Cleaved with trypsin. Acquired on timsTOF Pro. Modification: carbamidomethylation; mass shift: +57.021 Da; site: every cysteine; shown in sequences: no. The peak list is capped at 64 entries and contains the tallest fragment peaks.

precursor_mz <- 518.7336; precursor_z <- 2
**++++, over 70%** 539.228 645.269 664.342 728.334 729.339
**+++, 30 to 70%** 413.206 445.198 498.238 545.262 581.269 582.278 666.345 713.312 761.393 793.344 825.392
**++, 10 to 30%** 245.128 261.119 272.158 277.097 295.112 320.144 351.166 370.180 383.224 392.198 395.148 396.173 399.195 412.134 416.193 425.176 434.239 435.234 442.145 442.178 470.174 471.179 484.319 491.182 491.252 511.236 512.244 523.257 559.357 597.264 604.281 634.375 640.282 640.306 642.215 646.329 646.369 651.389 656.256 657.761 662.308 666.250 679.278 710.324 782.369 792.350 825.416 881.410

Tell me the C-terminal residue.
Lysine [K].

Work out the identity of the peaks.
b4: 539.228
y5: 645.269
y7++: 445.198
y7-CH4SO: 825.392
y4: 498.238
y5-CH4SO: 581.269
y6: 792.350
a4: 511.236
b2: 245.128
y3: 351.166
b3: 392.198
y4-CH4SO: 434.239

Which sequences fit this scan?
{"FPFM[Oxidation]FM[Oxidation]GK": "98%"}